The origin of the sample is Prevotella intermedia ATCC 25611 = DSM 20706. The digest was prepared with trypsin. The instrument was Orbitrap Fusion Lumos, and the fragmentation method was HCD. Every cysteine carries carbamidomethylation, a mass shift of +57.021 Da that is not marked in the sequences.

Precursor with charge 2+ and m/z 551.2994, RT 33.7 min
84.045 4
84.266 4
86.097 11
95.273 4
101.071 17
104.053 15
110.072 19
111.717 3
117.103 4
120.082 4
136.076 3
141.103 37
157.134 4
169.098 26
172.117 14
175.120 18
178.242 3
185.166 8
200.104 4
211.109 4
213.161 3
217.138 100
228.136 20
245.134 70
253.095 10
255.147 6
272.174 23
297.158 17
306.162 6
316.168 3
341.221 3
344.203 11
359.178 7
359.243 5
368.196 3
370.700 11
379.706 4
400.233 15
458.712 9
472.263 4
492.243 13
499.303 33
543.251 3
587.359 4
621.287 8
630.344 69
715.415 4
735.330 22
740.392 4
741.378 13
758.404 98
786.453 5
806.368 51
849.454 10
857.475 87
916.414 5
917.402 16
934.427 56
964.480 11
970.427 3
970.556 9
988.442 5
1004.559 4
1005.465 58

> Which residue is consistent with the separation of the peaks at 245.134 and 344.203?
Gap 99.069: valine (V), residue mass 99.068.

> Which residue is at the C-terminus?
R, arginine.

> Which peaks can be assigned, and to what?
175.120  y1 +R
272.174  y2 +P
400.233  y3 +Q
499.303  y4 +V
630.344  y5 +M
758.404  y6 +Q
379.706  y6++
857.475  y7 +V
970.556  y8 +L
245.134  b2 +ML
344.203  b3 +V
472.263  b4 +Q
255.147  y2-NH3
741.378  y6-NH3
217.138  a2
185.166  internal LV-CO
213.161  internal LV
228.136  internal VQ
341.221  internal LVQ
359.178  internal VQM
84.045  Imm-Q-NH3
86.097  Imm-L/I
101.071  Imm-Q
104.053  Imm-M

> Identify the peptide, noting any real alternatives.
MLVQMVQPR [99%]

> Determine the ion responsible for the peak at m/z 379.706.
At m/z 379.706 the ion is y6++, which denotes the last 6 residues (QMVQPR), charge 2+.

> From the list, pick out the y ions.
y1, y2, y3, y4, y5, y6, y7 and y8.

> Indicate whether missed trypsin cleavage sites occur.
Zero missed sites.

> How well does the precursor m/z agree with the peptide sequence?
Error in ppm: +0.7 (calculated m/z 551.2990).